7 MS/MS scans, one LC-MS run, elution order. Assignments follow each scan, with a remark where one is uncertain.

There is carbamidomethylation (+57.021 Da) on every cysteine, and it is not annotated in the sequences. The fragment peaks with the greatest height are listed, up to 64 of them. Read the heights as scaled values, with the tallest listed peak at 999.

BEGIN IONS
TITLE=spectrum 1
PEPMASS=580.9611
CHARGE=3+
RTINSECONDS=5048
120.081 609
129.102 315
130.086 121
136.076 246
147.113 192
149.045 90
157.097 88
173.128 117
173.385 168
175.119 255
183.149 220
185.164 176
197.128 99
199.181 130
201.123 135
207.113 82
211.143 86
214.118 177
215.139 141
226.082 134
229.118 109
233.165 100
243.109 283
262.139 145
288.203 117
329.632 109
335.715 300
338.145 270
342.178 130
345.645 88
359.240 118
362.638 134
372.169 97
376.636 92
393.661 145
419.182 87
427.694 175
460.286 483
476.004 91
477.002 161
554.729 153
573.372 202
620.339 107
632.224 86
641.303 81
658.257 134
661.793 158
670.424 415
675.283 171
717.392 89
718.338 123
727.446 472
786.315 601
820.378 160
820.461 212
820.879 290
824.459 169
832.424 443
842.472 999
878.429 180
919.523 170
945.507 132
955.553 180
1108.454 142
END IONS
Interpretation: FSHS[Formyl]GNQLDGPITALR - fair; or FS[Formyl]HSGNQLDGPITALR - speculative
Localization is not certain.
Precursor neutral mass: 1739.861 Da
Peak annotations (first sequence): 842.472 y8; 120.081 Imm-F; 786.315 b7; 460.286 y4; 727.446 y7; 670.424 y6; 335.715 y6 2+; 243.109 int(NQ); 175.119 y1; 183.149 int(PI-CO); 573.372 y5; 955.553 y9; 824.459 y8-H2O; 393.661 b7 2+; 215.139 int(IT); 201.123 int(LD-CO); 658.257 b6; 718.338 b14-H2O 2+; 359.240 y3; 288.203 y2; 229.118 int(LD); 329.632 b6 2+; 197.128 int(IT-H2O); 372.169 b3; 211.143 int(PI); 207.113 a2

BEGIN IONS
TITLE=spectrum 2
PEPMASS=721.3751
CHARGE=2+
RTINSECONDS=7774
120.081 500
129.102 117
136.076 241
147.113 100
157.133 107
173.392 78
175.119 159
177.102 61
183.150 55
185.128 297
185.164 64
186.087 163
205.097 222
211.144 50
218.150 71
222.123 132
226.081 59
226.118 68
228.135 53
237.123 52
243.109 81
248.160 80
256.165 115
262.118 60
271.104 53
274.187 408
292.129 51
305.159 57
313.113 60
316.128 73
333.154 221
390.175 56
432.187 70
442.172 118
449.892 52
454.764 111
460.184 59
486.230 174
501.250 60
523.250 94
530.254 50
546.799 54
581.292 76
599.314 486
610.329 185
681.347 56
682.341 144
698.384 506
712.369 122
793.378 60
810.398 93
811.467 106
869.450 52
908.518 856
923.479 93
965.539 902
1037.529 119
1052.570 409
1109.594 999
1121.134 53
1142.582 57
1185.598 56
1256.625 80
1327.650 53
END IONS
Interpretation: FGQGSGPIVLD[Dehydrated]DVR - tentative; or FGQGSGPIVLDD[Dehydrated]VR - tentative
Localization is not certain.
Precursor neutral mass: 1440.736 Da
Peak annotations (first sequence): 1109.594 y11; 965.539 y9; 908.518 y8; 698.384 y6; 120.081 Imm-F; 599.314 y5; 1052.570 y10; 274.187 y2; 205.097 b2; 333.154 b3; 610.329 y12-H2O 2+; 486.230 y4; 186.087 int(GQ); 175.119 y1; 712.369 parent-H2O 2+; 454.764 y8 2+; 811.467 y7; 243.109 int(GQG); 316.128 b3-NH3; 177.102 a2; 460.184 b5-NH3; 305.159 a3; 390.175 b4; 183.150 int(PI-CO); 211.144 int(PI)

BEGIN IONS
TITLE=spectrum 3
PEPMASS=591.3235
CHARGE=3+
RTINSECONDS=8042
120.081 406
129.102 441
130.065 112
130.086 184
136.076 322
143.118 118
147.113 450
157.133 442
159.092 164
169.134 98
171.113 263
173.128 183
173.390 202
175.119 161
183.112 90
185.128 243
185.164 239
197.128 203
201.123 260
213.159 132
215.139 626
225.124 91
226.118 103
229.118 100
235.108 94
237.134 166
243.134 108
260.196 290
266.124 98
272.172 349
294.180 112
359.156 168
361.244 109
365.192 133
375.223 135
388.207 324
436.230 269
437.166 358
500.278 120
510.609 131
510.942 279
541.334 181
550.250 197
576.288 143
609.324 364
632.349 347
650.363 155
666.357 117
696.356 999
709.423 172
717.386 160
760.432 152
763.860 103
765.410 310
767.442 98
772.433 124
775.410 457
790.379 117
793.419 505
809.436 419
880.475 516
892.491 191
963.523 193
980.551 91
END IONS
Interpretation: VHQALTE[Methyl]VAISSFDIK - good
Modifications: methylation on E7 | Error: -1.7 ppm | Matched intensity: 68% | Precursor neutral mass: 1770.949 Da
Peak annotations: 696.356 y6; 215.139 int(LT); 880.475 y8; 793.419 b7; 775.410 b7-H2O; 147.113 y1; 157.133 int(AL-CO); 129.102 y1-H2O; 809.436 y7; 120.081 Imm-F; 609.324 y5; 437.166 int(SSFD); 632.349 b6-H2O; 388.207 b7-H2O 2+; 260.196 y2; 436.230 b4; 171.113 int(VA); 201.123 int(IS); 185.128 int(AL); 197.128 int(LT-H2O); 963.523 b9; 892.491 b8; 130.086 y1-NH3; 173.128 int(IS-CO); 237.134 b2; 650.363 b6; 375.223 y3; 365.192 b3; 143.118 int(VA-CO); 243.134 int(E[Methyl]V); 229.118 int(DI); 266.124 int(HQ); 235.108 int(SF); 225.124 int(E[Methyl]V-H2O); 183.112 int(IS-H2O)

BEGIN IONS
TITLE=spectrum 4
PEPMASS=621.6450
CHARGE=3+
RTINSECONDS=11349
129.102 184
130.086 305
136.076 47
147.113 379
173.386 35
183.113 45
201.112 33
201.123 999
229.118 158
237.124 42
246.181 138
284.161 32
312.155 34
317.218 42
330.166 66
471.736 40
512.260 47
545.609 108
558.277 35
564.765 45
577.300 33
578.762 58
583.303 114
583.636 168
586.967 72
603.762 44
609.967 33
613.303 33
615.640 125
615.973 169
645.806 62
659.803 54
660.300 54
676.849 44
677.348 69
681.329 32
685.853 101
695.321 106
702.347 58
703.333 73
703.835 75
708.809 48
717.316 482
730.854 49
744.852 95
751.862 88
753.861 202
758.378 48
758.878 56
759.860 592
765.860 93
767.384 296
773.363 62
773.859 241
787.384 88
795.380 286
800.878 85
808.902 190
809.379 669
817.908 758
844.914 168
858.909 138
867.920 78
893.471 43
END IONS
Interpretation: DLTYQVVLGEYNLAVK, carrying a calcium ion in place of two protons (+37.947 Da) at an undetermined site - tentative
Precursor neutral mass: 1861.913 Da
Peak annotations: 201.123 a2; 817.908 y14 2+; 147.113 y1; 130.086 y1-NH3; 767.384 y13 2+; 808.902 y14-H2O 2+; 129.102 y1-H2O; 615.973 parent-NH3 3+; 583.636 y15 3+ 13C; 229.118 b2; 246.181 y2; 615.640 parent-H2O 3+; 583.303 y15 3+; 545.609 y14 3+; 685.853 y12 2+; 703.333 b6-NH3; 677.348 y12-H2O 2+ 13C; 330.166 b3; 702.347 b6-H2O; 758.878 y13-NH3 2+; 758.378 y13-H2O 2+; 136.076 Imm-Y; 676.849 y12-H2O 2+; 317.218 y3; 312.155 b3-H2O

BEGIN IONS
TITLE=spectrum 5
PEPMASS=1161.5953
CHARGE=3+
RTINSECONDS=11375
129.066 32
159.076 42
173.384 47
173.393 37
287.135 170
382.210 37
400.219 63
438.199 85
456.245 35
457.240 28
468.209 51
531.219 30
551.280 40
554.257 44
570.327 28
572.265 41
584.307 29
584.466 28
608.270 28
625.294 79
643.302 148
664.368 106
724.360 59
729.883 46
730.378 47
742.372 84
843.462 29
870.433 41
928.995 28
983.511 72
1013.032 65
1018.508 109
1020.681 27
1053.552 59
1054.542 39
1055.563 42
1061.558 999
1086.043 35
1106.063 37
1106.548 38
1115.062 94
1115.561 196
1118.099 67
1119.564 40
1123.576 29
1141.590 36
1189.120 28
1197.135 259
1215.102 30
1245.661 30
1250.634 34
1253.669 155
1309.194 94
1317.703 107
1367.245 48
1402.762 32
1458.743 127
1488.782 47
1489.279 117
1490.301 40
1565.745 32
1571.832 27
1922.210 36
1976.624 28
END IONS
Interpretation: SAQLGDAVQLASLPPAGDILPNKTPCYITGW[Oxidation]GR - speculative; or SAQLGDAVQLASLPPAGDILPNKTP[Oxidation]CYITGWGR - speculative; or SAQLGDAVQLASLPPAGDILP[Oxidation]NKTPCYITGWGR - speculative
Localization is not certain.
Precursor neutral mass: 3481.764 Da
Peak annotations (first sequence): 1115.561 y20 2+ 13C; 287.135 b3; 643.302 b7; 1115.062 y20 2+; 438.199 int(PPAGD); 742.372 b8; 625.294 b7-H2O; 983.511 b10; 400.219 b4; 724.360 b8-H2O; 554.257 b6-H2O; 159.076 b2; 870.433 b9; 572.265 b6; 551.280 int(PPAGDI); 1054.542 b11; 1106.548 y20-NH3 2+; 382.210 b4-H2O; 1106.063 y20-H2O 2+; 1141.590 b12; 1250.634 y23 2+; 1565.745 y13; 1215.102 y22 2+; 1123.576 b12-H2O; 457.240 b5

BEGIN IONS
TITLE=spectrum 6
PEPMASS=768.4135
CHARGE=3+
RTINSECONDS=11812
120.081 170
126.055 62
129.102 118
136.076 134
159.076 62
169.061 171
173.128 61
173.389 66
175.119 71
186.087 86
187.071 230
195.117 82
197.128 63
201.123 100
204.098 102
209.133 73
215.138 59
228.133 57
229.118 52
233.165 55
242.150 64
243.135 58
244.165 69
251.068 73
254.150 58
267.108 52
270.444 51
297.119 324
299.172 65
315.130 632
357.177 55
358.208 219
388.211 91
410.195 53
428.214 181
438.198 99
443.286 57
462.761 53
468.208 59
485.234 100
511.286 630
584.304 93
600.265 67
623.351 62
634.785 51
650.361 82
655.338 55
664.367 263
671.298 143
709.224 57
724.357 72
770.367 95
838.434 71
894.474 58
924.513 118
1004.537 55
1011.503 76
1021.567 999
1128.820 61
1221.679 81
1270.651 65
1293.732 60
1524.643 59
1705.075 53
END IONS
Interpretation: [Formyl]-SAQLGDAVQLASLPPAGDILPNK - tentative; or S[Formyl]AQLGDAVQLASLPPAGDILPNK - tentative
Localization is not certain.
Precursor neutral mass: 2302.219 Da
Peak annotations (first sequence): 1021.567 y10; 315.130 b3; 511.286 y10 2+; 297.119 b3-H2O; 187.071 b2; 358.208 y3; 428.214 b4; 169.061 b2-H2O; 671.298 b7; 129.102 y1-H2O; 924.513 y9; 201.123 int(SL); 485.234 b5; 438.198 int(PPAGD); 770.367 b8; 1221.679 y12; 1011.503 b10; 600.265 b6; 299.172 int(QLG); 242.150 int(QL); 159.076 a2; 173.128 int(SL-CO); 468.208 b5-NH3; 228.133 int(VQ); 357.177 int(LGDA); 1004.537 y10-NH3; 462.761 y9 2+; 229.118 int(DI)

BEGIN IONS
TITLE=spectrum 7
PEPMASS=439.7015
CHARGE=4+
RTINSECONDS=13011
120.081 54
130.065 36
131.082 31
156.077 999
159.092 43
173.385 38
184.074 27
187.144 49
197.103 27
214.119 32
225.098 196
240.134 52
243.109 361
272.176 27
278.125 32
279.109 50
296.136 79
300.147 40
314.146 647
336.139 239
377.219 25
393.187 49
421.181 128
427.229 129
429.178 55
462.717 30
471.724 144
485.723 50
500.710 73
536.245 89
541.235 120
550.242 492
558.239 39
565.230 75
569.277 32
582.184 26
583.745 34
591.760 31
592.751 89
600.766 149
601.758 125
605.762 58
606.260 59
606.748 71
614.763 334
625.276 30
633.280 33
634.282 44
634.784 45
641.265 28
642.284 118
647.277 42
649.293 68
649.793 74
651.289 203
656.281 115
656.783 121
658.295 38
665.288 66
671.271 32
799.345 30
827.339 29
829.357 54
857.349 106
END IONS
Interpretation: VSAFIDWIEETIASH plus a calcium ion in place of two protons (+37.947 Da), site not determined - tentative
Precursor neutral mass: 1754.777 Da
Peak annotations: 156.077 y1; 314.146 y3; 243.109 y2; 225.098 y2-H2O; 427.229 y4; 857.349 b7; 296.136 y3-H2O; 120.081 Imm-F; 829.357 a7; 240.134 b3-H2O; 159.092 Imm-W; 671.271 b6; 214.119 y4 2+; 582.184 int(D[Cation:Ca]WIE)

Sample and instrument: Label-free metaproteomics of stool microbes from healthy volunteers and ulcerative colitis patients, run in parallel with 16S rRNA sequencing, to find proteins differing between the groups. A subset of samples was also enriched with a biotinylated fluorophosphonate probe to profile active serine hydrolases. Conditions of this sample: organism: human gut microbiota; material: fecal microbes (stool). The protein sample was treated with trypsin for digestion. Data were collected with HCD fragmentation on Orbitrap Fusion.